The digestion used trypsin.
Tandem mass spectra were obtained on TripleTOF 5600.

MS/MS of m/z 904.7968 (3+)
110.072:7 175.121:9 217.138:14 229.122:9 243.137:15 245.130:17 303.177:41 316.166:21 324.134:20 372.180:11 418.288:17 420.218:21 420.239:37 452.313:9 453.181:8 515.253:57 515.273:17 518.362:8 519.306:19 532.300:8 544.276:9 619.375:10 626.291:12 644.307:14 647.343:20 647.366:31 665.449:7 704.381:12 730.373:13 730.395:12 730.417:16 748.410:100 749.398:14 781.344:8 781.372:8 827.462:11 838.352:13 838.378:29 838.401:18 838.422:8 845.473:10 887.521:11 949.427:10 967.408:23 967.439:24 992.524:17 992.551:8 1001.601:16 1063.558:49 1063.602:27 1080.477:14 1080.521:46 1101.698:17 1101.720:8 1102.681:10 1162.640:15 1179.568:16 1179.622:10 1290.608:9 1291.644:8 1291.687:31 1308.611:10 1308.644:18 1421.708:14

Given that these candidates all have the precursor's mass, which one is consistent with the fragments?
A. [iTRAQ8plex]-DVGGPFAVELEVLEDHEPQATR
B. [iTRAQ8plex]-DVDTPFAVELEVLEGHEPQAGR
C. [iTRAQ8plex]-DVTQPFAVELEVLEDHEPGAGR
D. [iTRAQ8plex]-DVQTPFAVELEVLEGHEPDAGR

Option D. Matched ions (b and y): 5 for A, 4 for B, 16 for C and 20 for D.

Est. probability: 0.99
Labelled peaks:
110.072: H immonium
175.121: y1
245.130: internal PF
303.177: y3
316.166: internal PFA
420.239: b1
515.253: y5
519.306: b2
544.276: internal PFAVE
619.375: a3
626.291: y6-H2O
644.307: y6
647.366: b3
730.395: b4-H2O
748.410: b4
781.372: y7
827.462: b5-H2O
838.378: y8
845.473: b5
949.427: y9-H2O
967.408: y9
992.524: b6
1063.558: b7
1080.521: y10
1162.640: b8
1179.568: y11
1290.608: y12-H2O
1291.687: b9
1308.611: y12
1421.708: y13